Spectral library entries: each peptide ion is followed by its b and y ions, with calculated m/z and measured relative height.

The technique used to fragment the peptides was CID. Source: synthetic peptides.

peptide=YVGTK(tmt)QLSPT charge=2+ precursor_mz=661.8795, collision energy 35
217.118 32 y2
263.139 2 b2
304.150 17 y3
417.234 3 y4
421.208 2 b4
451.779 1 y6²⁺
453.766 2 b6²⁺
502.303 3 y7²⁺
510.308 11 b7²⁺
530.814 33 y8²⁺
545.293 64 y5
553.824 37 b8²⁺
580.348 6 y9²⁺
602.350 24 b9²⁺
778.466 11 b5
902.551 4 y6
906.525 9 b6
1019.609 40 b7
1060.620 9 y8
1106.641 100 b8

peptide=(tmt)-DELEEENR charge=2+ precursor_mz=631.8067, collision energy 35
289.162 62 y2
345.197 32 b1
418.204 26 y3
474.240 38 b2
547.247 40 y4
587.324 34 b3
676.290 8 y5
716.366 74 b4
789.374 30 y6
845.409 74 b5
918.416 29 y7
974.452 100 b6
1088.495 23 b7

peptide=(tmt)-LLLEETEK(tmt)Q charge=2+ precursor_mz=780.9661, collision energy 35
343.254 40 b1
456.338 40 b2
496.759 7 y6²⁺
504.334 33 y2
569.422 40 b3
633.377 13 y3
698.465 40 b4
707.932 100 b8²⁺
734.425 47 y4
827.508 27 b5
863.467 33 y5
928.555 7 b6
992.510 40 y6
1057.598 27 b7
1105.594 47 y7
1218.678 40 y8

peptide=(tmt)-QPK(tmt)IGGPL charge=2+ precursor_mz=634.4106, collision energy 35
229.155 4 y2
358.229 52 b1
455.282 11 b2
456.282 6 y5
463.315 35 b4²⁺
491.826 27 b5²⁺
520.337 47 b6²⁺
568.863 8 b7²⁺
812.539 3 b3
813.540 4 y6
910.592 100 y7
925.624 2 b4
982.645 1 b5
1039.666 8 b6

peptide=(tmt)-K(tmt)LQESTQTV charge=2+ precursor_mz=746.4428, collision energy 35
479.310 21 b4²⁺
522.826 13 b5²⁺
573.350 23 b6²⁺
587.428 9 b1
637.379 100 b7²⁺
664.315 2 y6
687.903 43 b8²⁺
700.512 5 b2
828.571 7 b3
905.457 1 y8
957.613 8 b4
1044.645 6 b5
1145.693 8 b6
1273.752 3 b7

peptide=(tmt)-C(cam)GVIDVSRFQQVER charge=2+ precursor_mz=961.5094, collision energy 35
390.201 5 b1
403.230 1 y3
447.222 8 b2
531.289 2 y4
546.291 15 b3
574.812 13 y9²⁺
632.339 2 b9²⁺
659.347 12 y5
688.868 1 y11²⁺
696.369 3 b10²⁺
738.402 2 y12²⁺
760.398 10 b11²⁺
766.913 8 y13²⁺
774.402 100 b5
806.416 10 y6
809.932 10 b12²⁺
873.470 12 b6
874.454 37 b13²⁺
1049.549 2 y8
1116.603 4 b8
1148.617 53 y9
1263.672 4 b9
1376.728 2 y11
1391.730 2 b10
1519.789 1 b11
1747.900 17 b13

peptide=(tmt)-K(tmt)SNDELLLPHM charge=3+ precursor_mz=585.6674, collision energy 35
287.117 3 y2
384.170 13 y3
452.269 10 b4²⁺
497.254 1 y4
516.790 8 b5²⁺
573.332 13 b6²⁺
629.874 77 b7²⁺
686.416 100 b8²⁺
734.942 4 b9²⁺
852.465 1 y7

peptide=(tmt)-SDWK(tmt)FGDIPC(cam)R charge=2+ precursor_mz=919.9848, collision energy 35
335.150 1 y2
432.202 18 y3
432.705 2 y7²⁺
545.286 81 y4
611.334 1 y8²⁺
618.308 1 b3
647.845 8 b7²⁺
660.313 1 y5
704.374 44 y9²⁺
717.335 2 y6
761.887 3 y10²⁺
832.929 2 b10²⁺
864.403 6 y7
975.566 4 b4
1122.635 3 b5
1179.656 1 b6
1221.661 2 y8
1294.683 100 b7
1407.740 26 y9
1522.767 1 y10
1664.851 2 b10

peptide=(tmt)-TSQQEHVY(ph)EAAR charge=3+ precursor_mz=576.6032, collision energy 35
175.119 7 y1
246.156 5 y2
317.193 18 y3
331.218 2 b1
345.136 4 y5²⁺
394.671 8 y6²⁺
418.250 13 b2
446.236 18 y4
463.200 100 y7²⁺
470.738 87 b6²⁺
520.272 50 b7²⁺
527.721 21 y8²⁺
546.308 23 b3
591.751 2 y9²⁺
641.787 23 b8²⁺
655.780 2 y10²⁺
674.367 19 b4
689.265 100 y5
699.296 1 y11²⁺
706.308 37 b9²⁺
741.827 58 b10²⁺
777.345 20 b11²⁺
788.334 84 y6
803.410 53 b5
925.393 22 y7
940.469 8 b6
1039.537 2 b7
1054.435 3 y8